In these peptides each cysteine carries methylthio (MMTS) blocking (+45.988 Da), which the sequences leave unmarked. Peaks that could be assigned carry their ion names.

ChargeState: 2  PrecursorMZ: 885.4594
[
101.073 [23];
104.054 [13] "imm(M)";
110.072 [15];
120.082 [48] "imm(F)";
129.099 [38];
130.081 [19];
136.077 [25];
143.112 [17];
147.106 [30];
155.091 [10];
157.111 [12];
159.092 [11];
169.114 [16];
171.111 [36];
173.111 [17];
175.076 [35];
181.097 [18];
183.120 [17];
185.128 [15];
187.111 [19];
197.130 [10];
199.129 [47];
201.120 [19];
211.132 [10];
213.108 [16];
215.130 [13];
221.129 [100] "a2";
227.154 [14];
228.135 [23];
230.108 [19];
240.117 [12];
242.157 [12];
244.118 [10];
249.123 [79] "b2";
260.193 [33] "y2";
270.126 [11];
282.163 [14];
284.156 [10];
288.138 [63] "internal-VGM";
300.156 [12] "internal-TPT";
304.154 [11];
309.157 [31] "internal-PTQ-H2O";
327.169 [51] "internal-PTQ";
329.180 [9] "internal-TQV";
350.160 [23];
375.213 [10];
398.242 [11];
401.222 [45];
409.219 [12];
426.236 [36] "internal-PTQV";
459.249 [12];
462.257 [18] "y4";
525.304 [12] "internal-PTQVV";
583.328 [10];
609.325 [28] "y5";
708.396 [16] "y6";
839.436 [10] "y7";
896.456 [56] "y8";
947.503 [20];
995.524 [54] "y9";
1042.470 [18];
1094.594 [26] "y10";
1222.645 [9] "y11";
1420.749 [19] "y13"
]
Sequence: TFTPTQVVGMVFSDLK [firm, 99%]
Mods: none | Molecular formula: C81H128N18O24S | Calculated monoisotopic mass: 1768.9070 Da | Intensity explained: 48% | Backbone bonds with an ion: 11 of 15 | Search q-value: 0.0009 | Measured neutral mass: 1768.904 Da

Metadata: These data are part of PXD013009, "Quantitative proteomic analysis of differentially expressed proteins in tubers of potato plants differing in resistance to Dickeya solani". The sample analysed here came from Solanum tuberosum. The sample: material: tuber tissue. Digestion enzyme: trypsin. Source instrument: Q Exactive.